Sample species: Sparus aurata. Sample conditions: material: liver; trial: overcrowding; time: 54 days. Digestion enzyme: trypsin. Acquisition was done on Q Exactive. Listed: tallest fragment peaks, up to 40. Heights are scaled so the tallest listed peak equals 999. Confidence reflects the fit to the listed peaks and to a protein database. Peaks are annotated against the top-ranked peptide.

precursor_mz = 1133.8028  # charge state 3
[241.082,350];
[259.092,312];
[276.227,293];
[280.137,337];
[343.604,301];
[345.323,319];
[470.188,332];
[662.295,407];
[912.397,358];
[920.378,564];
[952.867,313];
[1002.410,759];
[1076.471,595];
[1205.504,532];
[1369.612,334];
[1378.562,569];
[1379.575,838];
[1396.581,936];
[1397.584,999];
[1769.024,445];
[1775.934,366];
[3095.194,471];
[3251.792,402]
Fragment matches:
241.08 int(EE-H2O)
259.09 int(EE)
470.19 int(PEGGE)
662.30 y(5)
920.38 y(7)
1002.41 y(18)++
1076.47 y(9)
1205.50 y(10)
1378.56 b(12)-H2O
1379.58 b(12)-H2O isotope
1396.58 b(12)
1397.58 b(12) isotope
Leading candidate: EPEEPREEEEAAPEGGEEAEEGVEEEEEQK [toss-up]
Measured neutral mass: 3398.387 Da